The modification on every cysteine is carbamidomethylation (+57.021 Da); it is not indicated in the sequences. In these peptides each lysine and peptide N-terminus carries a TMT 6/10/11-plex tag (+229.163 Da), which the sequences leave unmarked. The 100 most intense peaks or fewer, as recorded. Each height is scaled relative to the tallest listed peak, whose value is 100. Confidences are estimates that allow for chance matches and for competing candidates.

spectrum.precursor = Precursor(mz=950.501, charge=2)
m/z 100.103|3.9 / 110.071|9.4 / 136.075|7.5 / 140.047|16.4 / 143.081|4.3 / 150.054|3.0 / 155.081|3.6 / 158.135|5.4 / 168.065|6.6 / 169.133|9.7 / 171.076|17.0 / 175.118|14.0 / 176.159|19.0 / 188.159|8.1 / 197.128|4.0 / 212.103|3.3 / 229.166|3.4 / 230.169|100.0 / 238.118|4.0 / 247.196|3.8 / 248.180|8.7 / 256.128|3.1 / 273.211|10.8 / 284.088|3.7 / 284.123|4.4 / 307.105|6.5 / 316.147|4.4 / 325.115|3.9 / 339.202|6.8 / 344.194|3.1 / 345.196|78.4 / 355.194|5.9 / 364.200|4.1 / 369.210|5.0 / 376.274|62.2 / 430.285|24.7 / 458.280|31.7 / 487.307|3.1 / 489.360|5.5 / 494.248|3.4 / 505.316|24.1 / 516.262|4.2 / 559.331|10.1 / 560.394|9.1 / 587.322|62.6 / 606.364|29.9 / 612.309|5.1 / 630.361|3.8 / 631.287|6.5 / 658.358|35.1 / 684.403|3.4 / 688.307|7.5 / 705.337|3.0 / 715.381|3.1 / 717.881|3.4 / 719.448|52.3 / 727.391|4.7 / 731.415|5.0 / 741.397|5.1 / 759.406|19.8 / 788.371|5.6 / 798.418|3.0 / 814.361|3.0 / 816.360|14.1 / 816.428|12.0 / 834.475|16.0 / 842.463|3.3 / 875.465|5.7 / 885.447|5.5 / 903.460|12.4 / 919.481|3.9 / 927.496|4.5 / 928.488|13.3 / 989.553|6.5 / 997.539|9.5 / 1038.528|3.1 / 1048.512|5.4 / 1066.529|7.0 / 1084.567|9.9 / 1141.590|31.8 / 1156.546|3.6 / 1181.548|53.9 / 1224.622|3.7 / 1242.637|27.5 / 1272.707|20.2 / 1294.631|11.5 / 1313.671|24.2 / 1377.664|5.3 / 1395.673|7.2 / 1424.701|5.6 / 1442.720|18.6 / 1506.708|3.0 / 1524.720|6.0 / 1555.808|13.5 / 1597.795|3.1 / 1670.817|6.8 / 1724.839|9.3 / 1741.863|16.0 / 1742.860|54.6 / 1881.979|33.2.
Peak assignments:
  376.27 y1 +K
  505.32 y2 +E
  606.36 y3 +T
  719.45 y4 +L
  834.48 y5 +D
  997.54 y6 +Y
  1084.57 y7 +S
  1141.59 y8 +G
  1242.64 y9 +T
  1313.67 y10 +A
  1442.72 y11 +E
  1555.81 y12 +I
  345.20 b1 +D
  458.28 b2 +I
  587.32 b3 +E
  658.36 b4 +A
  759.41 b5 +T
  816.43 b6 +G
  903.46 b7 +S
  1066.53 b8 +Y
  1181.55 b9 +D
  1294.63 b10 +L
  1395.67 b11 +T
  1524.72 b12 +E
  487.31 y2-H2O
  1224.62 y9-H2O
  1424.70 y11-H2O
  741.40 b5-H2O
  798.42 b6-H2O
  885.45 b7-H2O
  1048.51 b8-H2O
  1377.66 b11-H2O
  1506.71 b12-H2O
  430.29 a2
  559.33 a3
  630.36 a4
  731.42 a5
  875.47 a7
  1038.53 a8
  136.08 immonium Y
  230.17 whole tag
Putative peptide: DIEATGSYDLTEK
Confidence: 99%
Close rivals: none
Calculated monoisotopic mass: 1898.9879 Da
Matched intensity: 65%
Backbone bonds with an ion: 12 of 12
Protein match: Nitric oxide synthase (NEMVEDRAFT_v1g110599, A7SA75)
Taxon: Nematostella vectensis

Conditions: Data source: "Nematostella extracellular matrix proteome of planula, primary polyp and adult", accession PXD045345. The biological material was derived from Nematostella vectensis. Sample details: material: decellularized mesoglea (extracellular matrix). Proteins were cut into peptides with trypsin. The spectra were recorded on Q Exactive.